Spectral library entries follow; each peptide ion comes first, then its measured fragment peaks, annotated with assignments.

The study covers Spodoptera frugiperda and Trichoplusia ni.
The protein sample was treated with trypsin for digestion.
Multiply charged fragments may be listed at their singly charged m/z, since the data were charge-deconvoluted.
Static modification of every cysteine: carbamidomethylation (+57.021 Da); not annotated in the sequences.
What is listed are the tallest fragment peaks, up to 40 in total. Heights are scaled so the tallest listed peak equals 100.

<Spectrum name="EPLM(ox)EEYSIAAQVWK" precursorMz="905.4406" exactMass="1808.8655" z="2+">
<mz_array>147.113 159.092 175.119 180.102 209.092 261.126 271.140 277.085 288.170 294.182 316.165 322.177 333.193 377.218 390.170 405.214 406.125 432.261 436.234 451.267 452.270 454.239 469.212 487.219 542.322 543.290 560.314 598.255 631.358 632.380 663.300 702.397 727.296 815.487 864.949 902.513 1065.577 1194.626 1323.659 1407.734</mz_array>
<intensity_array>17 33 18 11 9 18 17 33 9 57 12 16 100 34 12 10 14 36 9 28 60 32 59 11 9 10 11 44 49 9 32 53 49 12 11 97 96 16 49 12</intensity_array>
<label>"y1" "W immonium" "" "" "b2-H2O" "int LM(ox)" "int AAQ" "int M(ox)E" "" "" "y2-NH3" "b3-H2O" "y2" "" "int LM(ox)E" "" "" "y3" "" "" "" "" "b4-H2O" "b4" "" "y4-NH3" "y4" "b5-H2O" "y5" "" "" "y6" "b6-H2O" "y7" "" "y8" "y9" "y10" "y11" ""</label>
</Spectrum>
Probability: 99%